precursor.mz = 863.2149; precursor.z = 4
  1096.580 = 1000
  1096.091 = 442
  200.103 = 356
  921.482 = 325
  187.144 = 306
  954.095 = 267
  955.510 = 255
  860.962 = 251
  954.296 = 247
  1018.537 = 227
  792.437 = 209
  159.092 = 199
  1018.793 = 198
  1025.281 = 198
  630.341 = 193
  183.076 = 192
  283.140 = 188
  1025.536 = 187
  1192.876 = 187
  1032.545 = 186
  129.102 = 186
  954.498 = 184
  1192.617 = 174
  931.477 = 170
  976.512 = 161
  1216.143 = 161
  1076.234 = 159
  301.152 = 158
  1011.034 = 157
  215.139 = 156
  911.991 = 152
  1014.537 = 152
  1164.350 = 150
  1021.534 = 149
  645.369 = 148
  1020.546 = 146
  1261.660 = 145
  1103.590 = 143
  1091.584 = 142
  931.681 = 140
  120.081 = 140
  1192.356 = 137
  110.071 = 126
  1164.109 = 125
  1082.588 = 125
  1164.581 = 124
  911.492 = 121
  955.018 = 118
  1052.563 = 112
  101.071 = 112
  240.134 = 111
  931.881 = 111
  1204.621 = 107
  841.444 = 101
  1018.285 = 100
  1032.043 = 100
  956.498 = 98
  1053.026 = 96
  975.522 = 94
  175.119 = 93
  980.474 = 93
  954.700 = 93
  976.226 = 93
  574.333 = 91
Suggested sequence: GIGWGLRQVLEEMRPVSPGQPAAVEFAEAAKR
Certainty: fairly high, 90%
Modified residues: none
Formula: C153H245N45O44S
Bonds covered: 11 of 31
Order taken from the database: G1-V16, P18-G19, P21-A22, E28-K31
Fragment annotation:
| m/z | ion |
|---|---|
| 175.119 | y1 |
| 574.333 | y5 |
| 645.369 | y6 |
| 792.437 | y7 |
| 921.482 | y8 |
| 1020.546 | y9 |
| 1091.584 | y10 |
| 630.341 | y12²⁺ |
| 911.492 | b16²⁺ |
| 955.018 | b17²⁺ |
| 1032.043 | b19²⁺ |
| 240.134 | internal PAA |
| 283.140 | internal PGQ |
| 101.071 | imm. Q |
| 120.081 | imm. F |
| 159.092 | imm. W |
| 911.991 | b16²⁺+i |
| 1032.545 | b19²⁺+i |

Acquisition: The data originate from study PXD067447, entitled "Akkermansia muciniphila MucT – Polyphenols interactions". The specimen is from Akkermansia muciniphila ATCC BAA-835. The sample: strain: MucT (ATCC BAA-835); material: cells; medium: basal medium; treatment: vehicle control; time: 21 h. The protease here was trypsin. Mass spectrometer: Orbitrap Exploris 480. Fragmentation method: HCD.